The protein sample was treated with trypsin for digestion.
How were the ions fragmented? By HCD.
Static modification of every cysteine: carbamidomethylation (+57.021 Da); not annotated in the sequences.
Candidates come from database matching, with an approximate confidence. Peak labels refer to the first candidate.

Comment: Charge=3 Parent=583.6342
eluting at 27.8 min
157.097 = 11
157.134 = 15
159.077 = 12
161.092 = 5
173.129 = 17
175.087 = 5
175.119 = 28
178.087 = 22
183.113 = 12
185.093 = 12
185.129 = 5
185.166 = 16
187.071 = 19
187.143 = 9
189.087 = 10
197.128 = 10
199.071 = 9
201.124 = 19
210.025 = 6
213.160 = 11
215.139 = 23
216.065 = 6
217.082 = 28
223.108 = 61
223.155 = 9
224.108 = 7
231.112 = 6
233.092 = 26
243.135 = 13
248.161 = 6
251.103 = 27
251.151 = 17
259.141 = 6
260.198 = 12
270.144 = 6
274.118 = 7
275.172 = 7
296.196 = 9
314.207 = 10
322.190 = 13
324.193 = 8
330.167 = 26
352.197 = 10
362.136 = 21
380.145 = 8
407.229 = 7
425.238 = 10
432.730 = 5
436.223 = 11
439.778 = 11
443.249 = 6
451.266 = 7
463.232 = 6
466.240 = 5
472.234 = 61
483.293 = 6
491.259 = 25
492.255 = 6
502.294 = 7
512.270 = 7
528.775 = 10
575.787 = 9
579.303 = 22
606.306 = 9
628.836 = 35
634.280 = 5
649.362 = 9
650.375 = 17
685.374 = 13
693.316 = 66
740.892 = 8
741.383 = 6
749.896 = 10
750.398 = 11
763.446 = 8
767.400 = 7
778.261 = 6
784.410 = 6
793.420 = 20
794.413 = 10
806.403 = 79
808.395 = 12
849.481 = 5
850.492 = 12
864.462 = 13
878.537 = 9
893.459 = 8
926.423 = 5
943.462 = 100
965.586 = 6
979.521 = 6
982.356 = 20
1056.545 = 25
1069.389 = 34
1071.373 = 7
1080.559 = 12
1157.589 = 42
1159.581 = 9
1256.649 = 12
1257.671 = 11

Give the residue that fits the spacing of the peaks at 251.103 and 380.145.
The match is glutamate (E): gap 129.042, residue mass 129.043.

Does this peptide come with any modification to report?
No modification to report.

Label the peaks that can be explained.
175.12 is y1, 491.26 is y4, 693.32 is y6, 806.40 is y7, 943.46 is y8, 472.23 is y8^2, 1056.55 is y9, 528.78 is y9^2, 1157.59 is y10, 579.30 is y10^2, 1256.65 is y11, 628.84 is y11^2, 685.37 is y12^2, 749.90 is y13^2, 793.42 is y14^2, 251.10 is b2, 380.15 is b3, 259.14 is y2-NH3, 926.42 is y8-NH3, 463.23 is y8-H2O^2, 740.89 is y13-H2O^2, 741.38 is y13-NH3^2, 784.41 is y14-H2O^2, 233.09 is b2-H2O, 362.14 is b3-H2O, 223.11 is a2, 173.13 is int VT-CO, 183.11 is int VT-H2O, 185.17 is int IV-CO, 187.14 is int TI-CO, 189.09 is int SE-CO, 197.13 is int TI-H2O, 199.07 is int SE-H2O, 201.12 is int VT, 213.16 is int IV, 215.14 is int TI, 217.08 is int SE, 223.16 is int IH-CO, 243.14 is int EI, 251.15 is int IH, 296.20 is int IVT-H2O, 314.21 is int IVT, 330.17 is int SEI, 352.20 is int TIH, 443.25 is int EIVT, 451.27 is int VTIH, 750.40 is y13^2 isotope

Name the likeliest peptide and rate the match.
YSEIVTIHLSDNTTR
Certainty: high, 99%

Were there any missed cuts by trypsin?
Zero missed sites.

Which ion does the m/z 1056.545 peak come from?
m/z 1056.545 corresponds to y9, i.e. the last 9 residues (IHLSDNTTR), charge 1+.

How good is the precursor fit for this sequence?
Since the calculated m/z is 583.6320, the error works out to +3.8 ppm.